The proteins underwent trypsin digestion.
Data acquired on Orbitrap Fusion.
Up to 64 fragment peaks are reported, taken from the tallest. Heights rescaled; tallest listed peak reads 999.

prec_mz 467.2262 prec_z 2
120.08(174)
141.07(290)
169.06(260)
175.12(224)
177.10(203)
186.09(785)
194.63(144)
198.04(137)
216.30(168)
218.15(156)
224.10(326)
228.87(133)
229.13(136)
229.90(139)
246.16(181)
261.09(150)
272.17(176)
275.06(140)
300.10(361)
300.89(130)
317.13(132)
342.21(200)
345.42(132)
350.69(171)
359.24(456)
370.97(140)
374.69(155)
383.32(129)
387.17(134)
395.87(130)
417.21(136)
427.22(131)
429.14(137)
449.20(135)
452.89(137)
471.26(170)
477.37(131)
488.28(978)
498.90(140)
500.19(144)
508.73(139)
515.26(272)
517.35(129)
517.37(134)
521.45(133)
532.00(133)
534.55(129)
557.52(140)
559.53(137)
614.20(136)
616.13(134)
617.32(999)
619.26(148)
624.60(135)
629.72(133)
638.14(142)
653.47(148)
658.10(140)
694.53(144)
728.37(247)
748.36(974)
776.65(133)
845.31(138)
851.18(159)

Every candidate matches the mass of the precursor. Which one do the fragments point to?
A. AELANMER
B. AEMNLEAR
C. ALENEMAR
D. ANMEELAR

ANMEELAR, option D. Tally of matched b and y ions: 1 for A, 3 for B, 2 for C and 9 for D.

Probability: 99%
Interpreted peaks: 175.12: y1 | 246.16: y2 | 359.24: y3 | 488.28: y4 | 617.32: y5 | 748.36: y6 | 374.69: y6^2+ | 186.09: b2 | 317.13: b3 | 229.13: y2-NH3 | 342.21: y3-NH3 | 471.26: y4-NH3 | 169.06: b2-NH3 | 300.10: b3-NH3 | 429.14: b4-NH3 | 261.09: int ME